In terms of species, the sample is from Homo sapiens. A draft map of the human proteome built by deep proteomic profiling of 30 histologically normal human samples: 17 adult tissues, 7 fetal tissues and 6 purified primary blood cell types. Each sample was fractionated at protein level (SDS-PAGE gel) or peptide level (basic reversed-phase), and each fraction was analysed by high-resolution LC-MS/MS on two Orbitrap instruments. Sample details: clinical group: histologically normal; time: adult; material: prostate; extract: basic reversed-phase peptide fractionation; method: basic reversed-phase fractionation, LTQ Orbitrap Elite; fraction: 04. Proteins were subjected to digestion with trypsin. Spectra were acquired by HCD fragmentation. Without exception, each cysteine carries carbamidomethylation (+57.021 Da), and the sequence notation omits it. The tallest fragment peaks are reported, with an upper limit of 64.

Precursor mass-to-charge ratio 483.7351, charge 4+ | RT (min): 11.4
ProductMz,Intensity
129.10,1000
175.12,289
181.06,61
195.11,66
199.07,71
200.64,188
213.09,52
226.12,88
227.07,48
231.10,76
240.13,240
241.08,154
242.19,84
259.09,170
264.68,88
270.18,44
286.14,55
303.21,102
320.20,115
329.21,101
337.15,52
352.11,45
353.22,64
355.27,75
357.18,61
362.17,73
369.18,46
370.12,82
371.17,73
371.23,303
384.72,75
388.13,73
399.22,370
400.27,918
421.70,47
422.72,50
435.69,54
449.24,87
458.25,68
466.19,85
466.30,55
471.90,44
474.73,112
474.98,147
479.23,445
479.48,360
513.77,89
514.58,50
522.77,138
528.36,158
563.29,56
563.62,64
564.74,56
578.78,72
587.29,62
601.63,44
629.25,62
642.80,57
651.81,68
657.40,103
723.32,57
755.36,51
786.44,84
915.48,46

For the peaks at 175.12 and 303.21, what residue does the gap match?
Subtraction gives 128.09, which matches the residue mass of lysine (K) (128.09).

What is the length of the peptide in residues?
Its length is 15 residues.

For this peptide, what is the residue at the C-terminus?
R, arginine.

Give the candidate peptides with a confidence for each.
EDKEKEEEEEEKPKR
Probability correct: 0.99

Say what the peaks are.
y(1) 175.12
y(3)++ 200.64
b(2)-H2O 227.07
int EE-CO 231.10
int EE-H2O 241.08
int EE 259.09
y(4)++ 264.68
y(2) 303.21
y(5)-H2O++ 320.20
y(5)++ 329.21
int EEE-H2O 370.12
b(6)-H2O++ 371.17
y(6)-H2O++ 384.72
int EEE 388.13
y(3) 400.27
y(13)++++ 422.72
b(7)-H2O++ 435.69
y(7)-H2O++ 449.24
y(7)++ 458.25
precursor-H2O++++ 479.23
precursor-NH3++++ 479.48
y(8)-H2O++ 513.77
y(8)++ 522.77
y(4) 528.36
y(13)+++ 563.29
y(13)+++ iso1 563.62
b(9)-H2O++ 564.74
y(9)++ 587.29
y(14)+++ 601.63
b(10)-H2O++ 629.25
y(10)-H2O++ 642.80
y(10)++ 651.81
y(5) 657.40
y(6) 786.44
y(7) 915.48